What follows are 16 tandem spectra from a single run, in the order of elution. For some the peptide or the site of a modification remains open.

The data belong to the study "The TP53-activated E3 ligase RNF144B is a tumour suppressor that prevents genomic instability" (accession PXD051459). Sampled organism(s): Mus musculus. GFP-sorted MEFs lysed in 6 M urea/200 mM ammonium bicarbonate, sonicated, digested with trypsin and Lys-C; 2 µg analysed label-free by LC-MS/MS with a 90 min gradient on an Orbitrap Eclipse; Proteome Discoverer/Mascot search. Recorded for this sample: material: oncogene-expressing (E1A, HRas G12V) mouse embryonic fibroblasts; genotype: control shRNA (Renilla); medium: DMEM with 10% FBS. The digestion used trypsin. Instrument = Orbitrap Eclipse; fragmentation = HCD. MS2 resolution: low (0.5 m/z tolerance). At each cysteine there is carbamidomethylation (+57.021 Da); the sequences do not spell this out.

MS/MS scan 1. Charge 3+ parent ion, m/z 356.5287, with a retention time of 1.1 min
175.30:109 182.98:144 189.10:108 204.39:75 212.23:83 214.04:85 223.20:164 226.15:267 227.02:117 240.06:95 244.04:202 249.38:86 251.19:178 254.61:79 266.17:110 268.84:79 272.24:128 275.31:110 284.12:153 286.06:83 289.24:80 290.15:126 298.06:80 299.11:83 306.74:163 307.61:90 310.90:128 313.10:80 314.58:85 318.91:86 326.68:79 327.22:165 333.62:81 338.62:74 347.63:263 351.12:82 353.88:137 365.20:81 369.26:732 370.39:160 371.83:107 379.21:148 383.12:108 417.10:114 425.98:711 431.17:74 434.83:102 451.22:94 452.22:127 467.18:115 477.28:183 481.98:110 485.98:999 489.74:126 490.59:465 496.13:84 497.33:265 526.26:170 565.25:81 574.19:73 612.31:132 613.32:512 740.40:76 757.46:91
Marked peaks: no assignments
Call: no confident match

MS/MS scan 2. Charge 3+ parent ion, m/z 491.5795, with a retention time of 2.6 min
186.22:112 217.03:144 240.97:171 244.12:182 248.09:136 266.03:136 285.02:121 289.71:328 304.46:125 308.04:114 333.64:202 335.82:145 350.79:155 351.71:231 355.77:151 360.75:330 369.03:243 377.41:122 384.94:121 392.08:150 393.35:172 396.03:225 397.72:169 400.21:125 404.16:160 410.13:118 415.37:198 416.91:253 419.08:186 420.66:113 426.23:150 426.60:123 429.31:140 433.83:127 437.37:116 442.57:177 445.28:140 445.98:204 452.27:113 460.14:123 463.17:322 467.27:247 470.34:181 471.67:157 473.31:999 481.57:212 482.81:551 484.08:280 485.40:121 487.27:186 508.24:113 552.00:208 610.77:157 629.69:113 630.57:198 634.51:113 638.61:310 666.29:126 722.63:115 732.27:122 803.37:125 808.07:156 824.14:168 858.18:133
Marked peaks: no assignments
Call: no peptide assigned

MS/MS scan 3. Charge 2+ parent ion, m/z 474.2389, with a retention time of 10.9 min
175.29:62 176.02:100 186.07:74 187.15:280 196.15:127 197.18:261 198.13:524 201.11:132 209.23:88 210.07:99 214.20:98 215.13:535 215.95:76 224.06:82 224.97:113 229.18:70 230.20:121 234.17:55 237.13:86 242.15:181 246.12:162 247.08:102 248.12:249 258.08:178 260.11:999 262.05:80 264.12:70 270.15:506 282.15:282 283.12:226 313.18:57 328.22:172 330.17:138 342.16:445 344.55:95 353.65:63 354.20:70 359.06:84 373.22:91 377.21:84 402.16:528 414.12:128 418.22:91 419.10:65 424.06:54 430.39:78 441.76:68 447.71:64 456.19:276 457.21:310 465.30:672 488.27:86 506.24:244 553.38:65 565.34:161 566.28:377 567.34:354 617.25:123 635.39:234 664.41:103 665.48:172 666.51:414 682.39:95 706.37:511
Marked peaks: a2 = 214.20, b2-H2O = 224.06, b2 = 242.15, y2 = 248.12, b3 = 313.18, y6^2+ = 353.65, y3 = 377.21, precursor-H2O^2+ = 465.30, y4-H2O = 488.27, y4 = 506.24, b5-H2O = 553.38, y5-H2O = 617.25, y5 = 635.39, b6-H2O = 682.39, y6 = 706.37
Call: QLAEEETK (likely)

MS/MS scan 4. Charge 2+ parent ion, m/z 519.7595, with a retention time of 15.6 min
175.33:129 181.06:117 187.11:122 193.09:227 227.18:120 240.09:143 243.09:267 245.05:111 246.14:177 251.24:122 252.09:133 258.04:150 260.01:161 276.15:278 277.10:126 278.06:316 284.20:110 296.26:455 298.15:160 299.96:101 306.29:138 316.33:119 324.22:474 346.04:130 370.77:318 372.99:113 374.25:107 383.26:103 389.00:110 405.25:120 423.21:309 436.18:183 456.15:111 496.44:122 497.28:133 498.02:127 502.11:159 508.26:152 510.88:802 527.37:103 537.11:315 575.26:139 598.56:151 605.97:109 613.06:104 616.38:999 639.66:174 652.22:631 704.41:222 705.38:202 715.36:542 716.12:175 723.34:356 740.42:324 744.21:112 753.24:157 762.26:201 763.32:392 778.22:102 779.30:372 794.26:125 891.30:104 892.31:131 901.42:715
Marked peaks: no assignments
Call: unidentified

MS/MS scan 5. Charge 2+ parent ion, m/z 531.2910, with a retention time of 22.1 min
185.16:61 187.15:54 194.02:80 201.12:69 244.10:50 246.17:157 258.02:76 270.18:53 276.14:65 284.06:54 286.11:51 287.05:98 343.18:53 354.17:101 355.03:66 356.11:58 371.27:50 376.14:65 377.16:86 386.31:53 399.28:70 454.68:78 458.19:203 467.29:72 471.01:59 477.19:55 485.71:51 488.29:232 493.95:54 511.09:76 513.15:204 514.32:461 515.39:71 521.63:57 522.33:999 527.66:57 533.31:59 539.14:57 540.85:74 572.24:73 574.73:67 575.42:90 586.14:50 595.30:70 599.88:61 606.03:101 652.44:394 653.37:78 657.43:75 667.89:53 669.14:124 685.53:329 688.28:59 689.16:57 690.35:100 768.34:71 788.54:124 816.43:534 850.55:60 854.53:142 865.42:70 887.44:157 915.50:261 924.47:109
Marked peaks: b2 = 244.10, y2 = 246.17, b3 = 343.18, y3 = 377.16, b4 = 458.19, precursor-H2O^2+ = 522.33, b6 = 572.24, b7 = 685.53, b8 = 816.43, y9-H2O or a9 = 887.44, b9 = 915.50
Call: RSVDGGLMVK (probable)
PTMs: none
Precursor mass error: -2.3 ppm
Bonds covered: 7 of 9

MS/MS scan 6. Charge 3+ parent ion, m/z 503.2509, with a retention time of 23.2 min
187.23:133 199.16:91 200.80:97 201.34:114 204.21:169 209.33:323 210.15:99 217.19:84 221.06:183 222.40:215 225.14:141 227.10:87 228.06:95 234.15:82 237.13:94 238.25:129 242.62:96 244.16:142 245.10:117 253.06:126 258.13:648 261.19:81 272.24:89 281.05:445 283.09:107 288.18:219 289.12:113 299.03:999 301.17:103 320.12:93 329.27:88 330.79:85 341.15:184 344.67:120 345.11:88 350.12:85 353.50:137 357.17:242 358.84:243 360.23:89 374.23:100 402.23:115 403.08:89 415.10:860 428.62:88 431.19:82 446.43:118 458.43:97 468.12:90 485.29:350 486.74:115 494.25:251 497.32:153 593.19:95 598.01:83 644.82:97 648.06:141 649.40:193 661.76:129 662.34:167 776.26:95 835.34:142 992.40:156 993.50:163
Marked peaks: no assignments
Call: no reliable match

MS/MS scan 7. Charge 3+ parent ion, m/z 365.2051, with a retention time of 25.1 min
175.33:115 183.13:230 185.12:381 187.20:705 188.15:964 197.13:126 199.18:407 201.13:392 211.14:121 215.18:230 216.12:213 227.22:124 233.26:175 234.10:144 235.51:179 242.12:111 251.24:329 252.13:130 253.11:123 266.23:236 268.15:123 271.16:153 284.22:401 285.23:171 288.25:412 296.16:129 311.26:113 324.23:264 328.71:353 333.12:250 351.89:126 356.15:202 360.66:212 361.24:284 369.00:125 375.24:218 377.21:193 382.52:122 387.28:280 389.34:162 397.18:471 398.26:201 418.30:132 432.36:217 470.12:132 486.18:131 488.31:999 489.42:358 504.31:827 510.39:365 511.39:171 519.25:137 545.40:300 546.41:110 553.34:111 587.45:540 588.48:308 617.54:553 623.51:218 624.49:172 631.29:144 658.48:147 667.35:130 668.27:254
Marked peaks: no assignments
Call: no confident match

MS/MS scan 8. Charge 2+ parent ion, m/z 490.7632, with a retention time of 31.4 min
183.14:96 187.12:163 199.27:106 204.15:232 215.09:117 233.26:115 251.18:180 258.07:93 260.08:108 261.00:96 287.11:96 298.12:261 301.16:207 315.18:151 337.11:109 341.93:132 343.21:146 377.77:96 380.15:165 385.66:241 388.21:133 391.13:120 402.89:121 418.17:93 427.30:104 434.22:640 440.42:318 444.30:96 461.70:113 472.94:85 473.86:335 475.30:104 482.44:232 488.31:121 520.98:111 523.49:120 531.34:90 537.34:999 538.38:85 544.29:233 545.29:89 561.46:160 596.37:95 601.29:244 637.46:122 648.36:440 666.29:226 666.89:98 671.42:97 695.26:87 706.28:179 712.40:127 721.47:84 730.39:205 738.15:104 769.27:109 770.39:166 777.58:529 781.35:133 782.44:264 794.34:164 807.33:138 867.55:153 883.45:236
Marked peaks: a2 = 287.11, b2-NH3 = 298.12, b2 = 315.18, y3 = 343.21, y4 = 440.42, b3 = 444.30, y5 = 537.34, y5 isotope = 538.38, y6 = 666.29, y7 = 794.34
Call: WQEPPPVK (probable)
PTMs: none
Precursor mass error: -0.9 ppm
Bonds covered: 5 of 7

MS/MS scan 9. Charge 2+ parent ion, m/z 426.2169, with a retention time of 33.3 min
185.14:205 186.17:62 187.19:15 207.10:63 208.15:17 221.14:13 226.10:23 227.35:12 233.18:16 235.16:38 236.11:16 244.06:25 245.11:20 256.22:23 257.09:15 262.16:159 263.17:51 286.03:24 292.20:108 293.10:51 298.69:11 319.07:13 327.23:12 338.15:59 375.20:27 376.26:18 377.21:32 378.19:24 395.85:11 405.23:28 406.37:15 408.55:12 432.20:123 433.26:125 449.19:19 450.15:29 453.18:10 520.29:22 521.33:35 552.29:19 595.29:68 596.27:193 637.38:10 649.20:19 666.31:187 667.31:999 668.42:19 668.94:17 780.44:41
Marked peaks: b2 = 185.14, y2 = 338.15, y5 = 667.31, y5 isotope = 668.42, y6 = 780.44
Call: ALDVDYR (probable)
PTMs: none
Precursor mass error: +0.9 ppm
Bonds covered: 3 of 6

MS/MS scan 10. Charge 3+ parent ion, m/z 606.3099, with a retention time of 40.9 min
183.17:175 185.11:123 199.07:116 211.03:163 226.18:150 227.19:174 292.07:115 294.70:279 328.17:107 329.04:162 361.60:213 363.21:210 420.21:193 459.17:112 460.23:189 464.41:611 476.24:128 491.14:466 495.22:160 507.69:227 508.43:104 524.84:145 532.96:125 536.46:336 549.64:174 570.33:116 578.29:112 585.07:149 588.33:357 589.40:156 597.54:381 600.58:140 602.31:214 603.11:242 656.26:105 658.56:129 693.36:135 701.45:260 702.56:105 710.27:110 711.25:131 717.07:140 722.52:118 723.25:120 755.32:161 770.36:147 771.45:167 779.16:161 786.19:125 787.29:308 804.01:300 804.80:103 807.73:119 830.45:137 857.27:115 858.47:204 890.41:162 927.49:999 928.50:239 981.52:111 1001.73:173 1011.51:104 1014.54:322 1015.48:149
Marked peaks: no assignments
Call: no reliable match

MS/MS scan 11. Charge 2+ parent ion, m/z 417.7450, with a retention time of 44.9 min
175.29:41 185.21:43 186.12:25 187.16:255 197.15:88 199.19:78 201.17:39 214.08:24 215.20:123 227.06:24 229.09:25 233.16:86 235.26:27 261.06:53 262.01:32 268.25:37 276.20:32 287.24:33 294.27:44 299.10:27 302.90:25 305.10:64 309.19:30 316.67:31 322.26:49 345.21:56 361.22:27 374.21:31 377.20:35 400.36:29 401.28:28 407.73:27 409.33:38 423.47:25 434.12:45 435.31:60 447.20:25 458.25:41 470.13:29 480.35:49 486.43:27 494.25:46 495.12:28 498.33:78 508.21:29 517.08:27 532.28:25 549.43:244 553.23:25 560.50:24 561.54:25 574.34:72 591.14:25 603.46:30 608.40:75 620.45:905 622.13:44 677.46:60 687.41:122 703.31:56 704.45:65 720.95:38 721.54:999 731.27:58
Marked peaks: a2 = 187.16, b2-H2O = 197.15, b2 = 215.20, b3-H2O = 268.25, y2 = 322.26, b4 = 400.36, y3 = 435.31, y4 = 549.43, y5 = 620.45, y6-NH3 = 704.45, y6 = 721.54
Call: ITANLFR (probable)
PTMs: none
Precursor mass error: -0.6 ppm
Bonds covered: 5 of 6

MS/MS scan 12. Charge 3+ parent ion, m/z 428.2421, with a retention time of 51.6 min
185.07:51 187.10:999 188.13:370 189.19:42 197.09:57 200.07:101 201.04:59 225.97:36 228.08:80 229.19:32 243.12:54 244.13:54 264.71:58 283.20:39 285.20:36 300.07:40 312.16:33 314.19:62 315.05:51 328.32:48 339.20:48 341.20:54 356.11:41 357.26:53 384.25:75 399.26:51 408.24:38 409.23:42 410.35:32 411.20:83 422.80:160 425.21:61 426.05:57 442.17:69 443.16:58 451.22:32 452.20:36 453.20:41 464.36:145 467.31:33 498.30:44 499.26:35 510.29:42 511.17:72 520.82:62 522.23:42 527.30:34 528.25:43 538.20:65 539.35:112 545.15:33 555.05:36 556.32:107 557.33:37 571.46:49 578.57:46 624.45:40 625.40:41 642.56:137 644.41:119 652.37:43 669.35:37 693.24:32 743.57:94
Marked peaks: b5 = 528.25, y9^2+ = 556.32
Call: GNNLEKPLELR (likely)

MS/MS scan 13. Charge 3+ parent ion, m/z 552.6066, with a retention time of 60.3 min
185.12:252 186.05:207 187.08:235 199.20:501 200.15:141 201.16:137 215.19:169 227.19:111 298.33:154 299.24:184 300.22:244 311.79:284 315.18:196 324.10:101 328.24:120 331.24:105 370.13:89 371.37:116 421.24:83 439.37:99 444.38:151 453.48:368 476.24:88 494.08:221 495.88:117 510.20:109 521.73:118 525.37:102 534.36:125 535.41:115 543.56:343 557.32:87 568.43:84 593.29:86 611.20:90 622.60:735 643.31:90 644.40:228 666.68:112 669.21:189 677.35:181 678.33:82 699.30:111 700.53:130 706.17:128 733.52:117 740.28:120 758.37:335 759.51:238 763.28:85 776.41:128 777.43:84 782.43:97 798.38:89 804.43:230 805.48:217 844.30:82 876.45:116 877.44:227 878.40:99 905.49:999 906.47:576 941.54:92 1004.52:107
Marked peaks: y3 = 315.18, b7^2+ = 453.48, b4 = 510.20, y5 = 525.37, b5-H2O = 593.29, b5 = 611.20, y6 = 622.60, b6-H2O = 740.28, b6 = 758.37, b7 = 905.49, b7 isotope = 906.47
Call: EHQDTFFEPPLPAK (probable)
PTMs: none
Precursor mass error: -0.7 ppm
Bonds covered: 7 of 13

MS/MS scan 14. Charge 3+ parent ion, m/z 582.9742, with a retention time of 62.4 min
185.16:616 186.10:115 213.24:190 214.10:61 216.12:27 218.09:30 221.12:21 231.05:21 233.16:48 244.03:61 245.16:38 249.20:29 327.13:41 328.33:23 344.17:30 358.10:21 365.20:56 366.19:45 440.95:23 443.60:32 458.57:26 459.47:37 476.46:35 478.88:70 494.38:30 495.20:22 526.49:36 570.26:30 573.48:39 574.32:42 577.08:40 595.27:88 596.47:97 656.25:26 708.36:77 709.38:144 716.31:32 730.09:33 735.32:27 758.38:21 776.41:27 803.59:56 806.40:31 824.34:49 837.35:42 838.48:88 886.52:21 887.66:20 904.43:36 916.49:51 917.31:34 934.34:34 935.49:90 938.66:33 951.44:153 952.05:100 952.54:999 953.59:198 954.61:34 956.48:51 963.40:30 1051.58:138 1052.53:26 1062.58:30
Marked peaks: no assignments
Call: not identified

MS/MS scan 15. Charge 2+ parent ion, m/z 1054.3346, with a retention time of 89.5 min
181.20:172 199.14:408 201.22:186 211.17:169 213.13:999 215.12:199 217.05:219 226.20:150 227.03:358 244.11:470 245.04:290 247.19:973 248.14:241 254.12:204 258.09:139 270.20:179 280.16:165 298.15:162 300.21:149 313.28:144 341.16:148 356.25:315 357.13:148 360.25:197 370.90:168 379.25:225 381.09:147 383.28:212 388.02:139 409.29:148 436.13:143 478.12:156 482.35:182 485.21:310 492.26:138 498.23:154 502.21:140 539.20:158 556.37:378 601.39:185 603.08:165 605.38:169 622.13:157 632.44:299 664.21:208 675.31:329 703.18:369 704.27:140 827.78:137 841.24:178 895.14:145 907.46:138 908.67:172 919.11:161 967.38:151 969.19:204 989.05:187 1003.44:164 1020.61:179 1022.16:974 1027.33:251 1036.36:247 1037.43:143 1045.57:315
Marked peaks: no assignments
Call: no confident match

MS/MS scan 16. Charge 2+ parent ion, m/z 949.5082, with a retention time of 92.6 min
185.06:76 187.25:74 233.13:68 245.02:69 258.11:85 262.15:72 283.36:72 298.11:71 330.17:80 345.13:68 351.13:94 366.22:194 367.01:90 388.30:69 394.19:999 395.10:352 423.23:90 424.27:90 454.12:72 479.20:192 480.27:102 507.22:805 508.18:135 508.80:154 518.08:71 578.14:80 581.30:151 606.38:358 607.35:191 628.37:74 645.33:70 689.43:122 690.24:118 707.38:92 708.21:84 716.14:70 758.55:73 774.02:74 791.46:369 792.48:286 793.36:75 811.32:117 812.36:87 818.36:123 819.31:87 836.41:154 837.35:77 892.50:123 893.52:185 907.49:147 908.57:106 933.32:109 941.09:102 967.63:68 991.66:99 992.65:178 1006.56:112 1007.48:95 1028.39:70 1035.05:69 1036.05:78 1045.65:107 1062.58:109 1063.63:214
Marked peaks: no assignments
Call: not identified